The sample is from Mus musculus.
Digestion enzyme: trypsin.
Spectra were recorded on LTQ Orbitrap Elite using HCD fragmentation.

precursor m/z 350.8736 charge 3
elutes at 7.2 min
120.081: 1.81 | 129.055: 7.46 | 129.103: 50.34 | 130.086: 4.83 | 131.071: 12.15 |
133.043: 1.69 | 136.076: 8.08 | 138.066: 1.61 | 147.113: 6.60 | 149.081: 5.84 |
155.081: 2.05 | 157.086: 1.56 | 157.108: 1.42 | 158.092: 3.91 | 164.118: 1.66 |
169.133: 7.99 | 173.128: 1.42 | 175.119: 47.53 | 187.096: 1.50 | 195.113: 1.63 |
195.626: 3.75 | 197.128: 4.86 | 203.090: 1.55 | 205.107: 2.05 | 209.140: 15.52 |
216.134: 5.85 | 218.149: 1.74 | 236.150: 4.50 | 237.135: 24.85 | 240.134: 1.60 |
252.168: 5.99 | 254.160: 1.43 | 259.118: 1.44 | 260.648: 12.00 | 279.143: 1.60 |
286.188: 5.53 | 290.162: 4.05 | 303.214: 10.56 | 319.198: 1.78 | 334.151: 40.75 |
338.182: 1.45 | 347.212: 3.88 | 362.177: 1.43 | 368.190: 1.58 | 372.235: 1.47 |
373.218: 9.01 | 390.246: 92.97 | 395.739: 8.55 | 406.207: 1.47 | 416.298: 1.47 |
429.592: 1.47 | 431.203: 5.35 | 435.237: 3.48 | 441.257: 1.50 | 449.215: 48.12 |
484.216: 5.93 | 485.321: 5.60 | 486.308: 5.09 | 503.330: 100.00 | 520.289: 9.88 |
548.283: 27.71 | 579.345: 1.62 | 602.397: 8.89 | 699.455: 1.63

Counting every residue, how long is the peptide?
The peptide has 9 residues.

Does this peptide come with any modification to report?
No reportable modification.

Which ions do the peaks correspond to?
- y1, 175.119
- y2, 303.214
- y3, 390.246
- y3^2, 195.626
- y4, 503.330
- y4^2, 252.168
- y5, 602.397
- y6, 699.455
- b2, 237.135
- b4, 449.215
- b5, 548.283
- y1-H2O, 157.108
- y1-NH3, 158.092
- y2-NH3, 286.188
- y3-H2O, 372.235
- y3-NH3, 373.218
- y4-H2O, 485.321
- y4-NH3, 486.308
- b3-H2O, 334.151
- b4-H2O, 431.203
- a2, 209.140
- a5, 520.289
- int PV-CO, 169.133
- int PV, 197.128
- int SK, 216.134

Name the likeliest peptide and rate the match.
HVDPVISKR, very high, 99%

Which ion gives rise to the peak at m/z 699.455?
Ion y6 is the peak at m/z 699.455: the last 6 residues (PVISKR), charge 1+.